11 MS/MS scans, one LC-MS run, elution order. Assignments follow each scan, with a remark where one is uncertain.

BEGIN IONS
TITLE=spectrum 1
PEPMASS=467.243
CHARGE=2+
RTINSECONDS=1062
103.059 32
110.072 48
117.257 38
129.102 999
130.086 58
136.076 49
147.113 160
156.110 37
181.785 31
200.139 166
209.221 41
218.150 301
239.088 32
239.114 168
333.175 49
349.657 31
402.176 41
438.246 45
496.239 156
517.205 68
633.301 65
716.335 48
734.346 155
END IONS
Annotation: imm(H) = 110.072, y1-H2O = 129.102, y1-NH3 = 130.086, imm(Y) = 136.076, y1 = 147.113, b2 = 200.139, y2 = 218.150, internal TH = 239.114, y3 = 333.175, internal THY = 402.176, b4 = 438.246, y4 = 496.239, internal THYD = 517.205, y5 = 633.301, b6 = 716.335, y6 = 734.346
Interpretation: AKTHYDAK
Confidence in the match: 99%
Also possible: none
Mods: none; Molecular formula: C41H64N12O13; Monoisotopic mass: 932.4716 Da; Intensity explained: 91%; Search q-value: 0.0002; Stretches of unproven order: A1-K2

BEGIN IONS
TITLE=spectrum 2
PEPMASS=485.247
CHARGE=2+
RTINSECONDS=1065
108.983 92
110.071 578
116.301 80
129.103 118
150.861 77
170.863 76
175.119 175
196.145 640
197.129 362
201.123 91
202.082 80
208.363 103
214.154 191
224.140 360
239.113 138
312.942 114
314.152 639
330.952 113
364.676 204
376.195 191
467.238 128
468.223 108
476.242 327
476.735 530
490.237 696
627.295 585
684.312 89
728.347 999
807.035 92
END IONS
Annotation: imm(H) = 110.071, y1 = 175.119, internal NS = 202.082, a2 = 214.154, b2-H2O = 224.140, internal TH = 239.113, y5^2+ = 314.152, y6^2+ = 364.676, y3 = 376.195, precursor-H2O^2+ = 476.242, precursor-NH3^2+ = 476.735, y4 = 490.237, y5 = 627.295, y6 = 728.347
Interpretation: QLTHNSNR
Confidence in the match: 99%
Also possible: none
Mods: none; Molecular formula: C38H64N16O14; Monoisotopic mass: 968.4788 Da; Intensity explained: 71%; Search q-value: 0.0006; Stretches of unproven order: Q1-L2, S6-N7

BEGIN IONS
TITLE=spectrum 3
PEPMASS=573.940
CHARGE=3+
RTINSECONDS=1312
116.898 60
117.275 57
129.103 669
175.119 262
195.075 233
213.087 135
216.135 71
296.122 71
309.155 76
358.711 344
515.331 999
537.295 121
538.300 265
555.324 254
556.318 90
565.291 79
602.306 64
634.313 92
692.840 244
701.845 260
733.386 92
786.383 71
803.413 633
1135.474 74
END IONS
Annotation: -
Interpretation: unassigned

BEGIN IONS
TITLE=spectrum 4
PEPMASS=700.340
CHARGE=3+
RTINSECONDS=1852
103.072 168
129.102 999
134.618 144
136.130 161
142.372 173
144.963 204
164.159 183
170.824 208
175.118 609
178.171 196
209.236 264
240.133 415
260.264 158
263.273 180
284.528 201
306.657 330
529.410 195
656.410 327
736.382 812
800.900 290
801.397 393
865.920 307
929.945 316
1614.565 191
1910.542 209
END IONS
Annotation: -
Interpretation: unknown

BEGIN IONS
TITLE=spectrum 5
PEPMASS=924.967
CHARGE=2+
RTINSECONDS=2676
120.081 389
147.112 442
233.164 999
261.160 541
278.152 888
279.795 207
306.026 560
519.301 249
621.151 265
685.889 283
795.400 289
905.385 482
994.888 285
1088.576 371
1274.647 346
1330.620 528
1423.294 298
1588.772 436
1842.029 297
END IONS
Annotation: imm(F) = 120.081, y1 = 147.112, a2 = 233.164, b2 = 261.160, y2 = 278.152, y4 = 519.301, y9 = 1088.576, y11 = 1274.647, b12 = 1330.620, y14 = 1588.772
Interpretation: IFAQDGEGQRIDIQMK
Confidence in the match: 90%
Also possible: none
Mods: none; Molecular formula: C79H129N23O26S; Monoisotopic mass: 1847.9200 Da; Intensity explained: 64%; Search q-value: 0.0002; Stretches of unproven order: I1-F2, A3-D5, G6-E7, G8-D12, I13-Q14

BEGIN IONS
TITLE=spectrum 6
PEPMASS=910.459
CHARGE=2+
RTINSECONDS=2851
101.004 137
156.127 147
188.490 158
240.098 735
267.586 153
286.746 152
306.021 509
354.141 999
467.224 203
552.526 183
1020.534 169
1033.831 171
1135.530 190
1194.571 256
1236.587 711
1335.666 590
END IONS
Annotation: -
Interpretation: unidentified

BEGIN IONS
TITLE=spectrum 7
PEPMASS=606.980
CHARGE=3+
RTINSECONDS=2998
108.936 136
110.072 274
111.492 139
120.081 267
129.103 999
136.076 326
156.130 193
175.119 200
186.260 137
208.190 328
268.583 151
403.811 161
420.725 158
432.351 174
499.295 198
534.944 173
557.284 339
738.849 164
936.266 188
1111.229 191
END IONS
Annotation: -
Interpretation: none found

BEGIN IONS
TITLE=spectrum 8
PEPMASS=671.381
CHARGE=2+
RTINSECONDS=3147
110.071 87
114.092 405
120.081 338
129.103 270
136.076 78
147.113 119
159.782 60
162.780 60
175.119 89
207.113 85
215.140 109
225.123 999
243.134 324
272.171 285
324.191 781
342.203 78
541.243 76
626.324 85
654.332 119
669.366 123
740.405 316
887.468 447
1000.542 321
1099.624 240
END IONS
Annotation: y1 = 175.119, a2 = 215.140, b2-H2O = 225.123, b2 = 243.134, b3-H2O = 324.191, b3 = 342.203, y9 = 1099.624
Interpretation: LEVNEAELLRR
Confidence in the match: 90%
Also possible: none
Mods: none; Molecular formula: C57H100N18O19; Monoisotopic mass: 1340.7412 Da; Intensity explained: 44%; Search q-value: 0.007; Stretches of unproven order: L1-E2, N4-R10

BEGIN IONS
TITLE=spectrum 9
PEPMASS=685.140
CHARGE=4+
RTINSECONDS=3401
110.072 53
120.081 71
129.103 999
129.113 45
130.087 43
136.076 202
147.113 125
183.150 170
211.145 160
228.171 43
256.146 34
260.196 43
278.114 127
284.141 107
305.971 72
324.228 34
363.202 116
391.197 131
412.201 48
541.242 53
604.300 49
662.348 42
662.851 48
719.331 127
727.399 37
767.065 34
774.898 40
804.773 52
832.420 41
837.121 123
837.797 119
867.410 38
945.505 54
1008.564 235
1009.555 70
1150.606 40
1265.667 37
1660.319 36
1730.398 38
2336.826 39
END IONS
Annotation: -
Interpretation: unidentified

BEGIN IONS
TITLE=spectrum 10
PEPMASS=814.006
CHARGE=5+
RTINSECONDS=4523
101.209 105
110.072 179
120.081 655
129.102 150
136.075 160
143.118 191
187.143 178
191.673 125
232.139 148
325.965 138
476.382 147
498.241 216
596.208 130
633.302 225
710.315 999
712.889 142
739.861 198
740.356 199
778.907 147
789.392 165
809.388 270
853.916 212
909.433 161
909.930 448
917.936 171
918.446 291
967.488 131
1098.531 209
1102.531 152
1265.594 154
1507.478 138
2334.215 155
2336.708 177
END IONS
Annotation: imm(H) = 110.072, imm(F) = 120.081, imm(Y) = 136.075, y2 = 232.139, y4 = 498.241, y11^2+ = 633.302, y6 = 710.315, y13^2+ = 739.861, y14^2+ = 789.392, y7 = 809.388, y15^2+ = 853.916, y16-NH3^2+ = 909.433, y16^2+ = 917.936, y16^2+ iso1 = 918.446, y17^2+ = 967.488, y19^2+ = 1098.531, y10 = 1102.531, y11 = 1265.594
Interpretation: WKGENVATTEVADTVGLVDFVQEVNVYGVHVPDHEGR
Confidence in the match: 90%
Also possible: none
Mods: none; Molecular formula: C180H273N49O59; Monoisotopic mass: 4064.9868 Da; Intensity explained: 65%; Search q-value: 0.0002; Stretches of unproven order: W1-V18, D19-F20, N25-V26, G28-H30, P32-D33, H34-E35, G36-R37

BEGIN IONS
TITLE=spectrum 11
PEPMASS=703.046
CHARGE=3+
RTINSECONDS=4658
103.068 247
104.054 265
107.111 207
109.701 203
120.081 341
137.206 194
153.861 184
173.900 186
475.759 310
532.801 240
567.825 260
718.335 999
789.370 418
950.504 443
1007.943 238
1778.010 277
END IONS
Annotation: imm(M) = 104.054, b8^2+ = 475.759, b10^2+ = 567.825, y7 = 718.335, y8 = 789.370, b8 = 950.504
Interpretation: QVHLLLDMLAAIAGPENSSK
Confidence in the match: 60%
Also possible: none

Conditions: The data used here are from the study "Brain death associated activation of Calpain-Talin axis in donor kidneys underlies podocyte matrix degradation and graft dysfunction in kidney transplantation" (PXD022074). The biological source of the sample is Homo sapiens. Recorded for this sample: run type: fraction series; material: kidney cortex biopsy, pooled; fraction: gel slice 04. Digest: trypsin. Instrument | Q Exactive HF.